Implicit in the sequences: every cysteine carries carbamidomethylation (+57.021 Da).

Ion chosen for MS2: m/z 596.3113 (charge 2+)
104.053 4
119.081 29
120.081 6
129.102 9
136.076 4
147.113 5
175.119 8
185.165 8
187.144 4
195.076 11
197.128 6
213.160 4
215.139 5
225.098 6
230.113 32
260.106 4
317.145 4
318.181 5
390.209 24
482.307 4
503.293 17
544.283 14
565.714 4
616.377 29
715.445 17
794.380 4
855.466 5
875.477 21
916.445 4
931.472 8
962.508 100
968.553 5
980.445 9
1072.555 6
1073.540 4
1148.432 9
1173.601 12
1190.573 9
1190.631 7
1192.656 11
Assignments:
int VL-CO	185.165
int VL	213.160
b2	230.113
int CV	260.106
b3	317.145
y4	390.209
y5	503.293
y6	616.377
y7	715.445
y8	875.477
y9	962.508
y10-H2O	1072.555
y10-NH3	1073.540
Candidates, best first: {"TQSCVLIGGSR[+14.0157]": 0.40}

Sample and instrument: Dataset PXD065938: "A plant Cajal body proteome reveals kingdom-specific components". The sample was sourced from Nicotiana benthamiana. The study isolates plant Cajal bodies from Nicotiana benthamiana leaves by fluorescence-activated nuclei and particle sorting of coilin-GFP-labelled particles and profiles them by label-free proteomics against nuclear input and negative-control samples. TurboID proximity labelling with Cajal body proteins as baits, against free TurboID, complements the isolated proteome. The deposited runs are search-engine peak list partitions, each pooling spectra from all samples of one experiment. Recorded for this sample: material: leaf nuclear fractions and isolated Cajal bodies; extract: fluorescence-activated sorted nuclei and particles, crosslink reversed; method: label-free, Orbitrap Exploris 480, top20 HCD; pooled peak list. Digestion protease: trypsin. Where isotope peaks gave a fragment's charge, it was converted to its singly charged m/z.